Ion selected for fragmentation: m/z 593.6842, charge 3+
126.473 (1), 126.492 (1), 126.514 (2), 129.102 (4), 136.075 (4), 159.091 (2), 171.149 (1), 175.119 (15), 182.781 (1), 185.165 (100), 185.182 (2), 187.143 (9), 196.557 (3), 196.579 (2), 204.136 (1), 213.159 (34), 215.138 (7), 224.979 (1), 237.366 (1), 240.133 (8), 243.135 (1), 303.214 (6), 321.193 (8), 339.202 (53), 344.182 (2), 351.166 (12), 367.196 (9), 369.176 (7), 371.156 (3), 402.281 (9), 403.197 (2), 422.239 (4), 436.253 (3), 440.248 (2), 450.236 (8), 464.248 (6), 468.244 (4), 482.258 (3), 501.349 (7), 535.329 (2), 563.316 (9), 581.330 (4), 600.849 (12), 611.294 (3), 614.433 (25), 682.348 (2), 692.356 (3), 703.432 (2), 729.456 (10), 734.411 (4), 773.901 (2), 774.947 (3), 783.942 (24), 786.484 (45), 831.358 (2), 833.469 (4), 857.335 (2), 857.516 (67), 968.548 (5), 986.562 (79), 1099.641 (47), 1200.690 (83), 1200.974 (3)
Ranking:
- LVVD(-h2o)GITLEAGDLVVKR (probable, 85%)
- something unlisted (outside chance, 15%)
Modified residues: dehydration on D4 | Calculated monoisotopic mass: 1778.0302 Da | Precursor mass error: +0.3 ppm | Intensity explained: 77% | Species: Sordaria macrospora | Neutral mass: 1778.031 Da | Order taken from the database: D4-I6
Ion assignments: [(175.119, "y1"), (303.214, "y2"), (402.281, "y3"), (501.349, "y4"), (614.433, "y5"), (729.456, "y6"), (786.484, "y7"), (857.516, "y8"), (986.562, "y9"), (1099.641, "y10"), (1200.690, "y11"), (600.849, "y11^2+"), (734.411, "y14^2+"), (783.942, "y15^2+"), (833.469, "y16^2+"), (213.159, "b2"), (968.548, "y9-18"), (774.947, "y15-18^2+"), (185.165, "a2"), (187.143, "int(IT-28)"), (215.138, "int(IT)"), (243.135, "int(LE)"), (344.182, "int(TLE)"), (367.196, "int(VD(-h2o)GI)"), (369.176, "int(D(-h2o)GIT)")]

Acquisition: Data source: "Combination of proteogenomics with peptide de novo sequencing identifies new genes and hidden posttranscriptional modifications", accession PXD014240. Sample organism: Sordaria macrospora. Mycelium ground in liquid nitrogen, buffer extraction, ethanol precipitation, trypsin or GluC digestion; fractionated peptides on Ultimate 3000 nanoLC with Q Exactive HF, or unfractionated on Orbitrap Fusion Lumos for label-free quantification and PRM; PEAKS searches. Protease: trypsin.